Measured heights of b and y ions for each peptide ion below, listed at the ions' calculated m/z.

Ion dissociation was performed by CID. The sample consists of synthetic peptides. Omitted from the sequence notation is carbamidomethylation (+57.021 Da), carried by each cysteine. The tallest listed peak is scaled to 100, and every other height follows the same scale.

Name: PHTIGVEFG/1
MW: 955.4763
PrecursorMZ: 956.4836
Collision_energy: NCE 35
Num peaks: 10
336.167 3 b3
449.251 8 b4
506.272 6 b5
508.240 4 y5
605.341 34 b6
621.324 11 y6
722.372 14 y7
734.383 50 b7
859.431 9 y8
881.452 100 b8

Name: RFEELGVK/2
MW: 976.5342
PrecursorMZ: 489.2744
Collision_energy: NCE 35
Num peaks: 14
147.113 12 y1
246.181 6 y2
303.203 12 y3
304.177 3 b2
366.687 2 b6++
416.287 52 y4
433.219 11 b3
545.329 11 y5
562.262 57 b4
674.372 3 y6
675.346 18 b5
732.367 60 b6
821.440 7 y7
831.436 100 b7

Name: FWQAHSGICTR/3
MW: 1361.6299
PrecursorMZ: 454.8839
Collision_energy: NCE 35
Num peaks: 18
175.119 12 y1
276.167 1 y2
334.155 33 b2
335.658 11 b5++
347.171 2 y6++
379.174 2 b6++
415.701 12 y7++
436.197 11 y3
462.214 2 b3
464.227 2 b8++
515.248 100 y9++
533.251 1 b4
549.281 2 y4
606.303 5 y5
608.288 54 y10++
670.310 1 b5
693.335 11 y6
830.394 2 y7

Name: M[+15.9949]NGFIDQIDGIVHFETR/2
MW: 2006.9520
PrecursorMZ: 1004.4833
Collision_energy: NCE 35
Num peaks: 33
319.107 3 b3
405.209 8 y3
466.175 7 b4
552.278 17 y4
579.260 5 b5
657.844 3 y11++
689.337 52 y5
694.286 12 b6
715.357 3 y12++
728.848 2 b13++
771.899 3 y13++
788.405 43 y6
822.345 5 b7
845.433 7 y14++
866.904 2 b15++
873.944 13 y15++
901.489 5 y7
917.427 7 b16++
930.966 5 y16++
935.429 8 b8
958.510 100 y8
1050.456 23 b9
1073.537 33 y9
1107.478 3 b10
1186.621 17 y10
1220.562 8 b11
1314.680 30 y11
1319.630 7 b12
1429.707 23 y12
1456.689 10 b13
1542.791 8 y13
1603.757 5 b14
1732.800 5 b15

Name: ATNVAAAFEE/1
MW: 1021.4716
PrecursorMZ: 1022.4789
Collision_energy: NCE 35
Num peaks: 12
386.203 1 b4
424.171 2 y3
457.241 4 b5
495.209 2 y4
528.278 14 b6
566.246 12 y5
599.315 42 b7
637.283 12 y6
736.351 3 y7
746.383 100 b8
850.394 4 y8
875.426 99 b9

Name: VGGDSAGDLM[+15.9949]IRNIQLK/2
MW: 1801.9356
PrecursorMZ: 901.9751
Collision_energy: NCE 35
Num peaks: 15
388.255 11 y3
659.263 44 b8
694.390 22 y12++
708.351 11 b14++
737.906 100 y13++
771.484 33 y6
772.347 44 b9
823.930 22 y15++
828.922 22 b16++
852.441 22 y16++
884.568 44 y7
1144.687 78 y9
1316.735 22 y11
1415.695 22 b14
1543.753 22 b15

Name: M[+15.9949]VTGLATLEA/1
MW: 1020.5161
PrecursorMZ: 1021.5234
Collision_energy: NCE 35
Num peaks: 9
518.264 5 b5
589.301 11 b6
617.350 2 y6
674.372 3 y7
690.349 11 b7
775.420 14 y8
803.433 50 b8
874.488 9 y9
932.476 100 b9

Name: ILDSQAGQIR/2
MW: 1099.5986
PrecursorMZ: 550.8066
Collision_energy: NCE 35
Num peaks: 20
175.119 6 y1
227.175 28 b2
288.203 16 y2
342.202 14 b3
380.209 2 y7++
416.262 12 y3
429.234 10 b4
437.723 7 y8++
473.283 62 y4
494.265 12 y9++
544.320 50 y5
557.293 4 b5
628.330 22 b6
672.379 17 y6
685.352 6 b7
759.411 25 y7
813.410 5 b8
874.438 100 y8
926.494 12 b9
987.522 2 y9

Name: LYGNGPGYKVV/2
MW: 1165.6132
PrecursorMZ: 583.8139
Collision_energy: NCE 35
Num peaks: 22
217.155 10 y2
277.155 25 b2
331.697 5 y6++
334.176 5 b3
345.250 22 y3
445.740 4 y9++
448.219 13 b4
475.740 4 b9++
505.241 8 b5
508.313 11 y4
525.274 92 b10++
527.272 46 y10++
565.334 44 y5
602.293 2 b6
662.387 26 y6
719.409 17 y7
822.378 5 b8
833.452 7 y8
890.473 100 y9
950.473 30 b9
1049.542 10 b10
1053.536 6 y10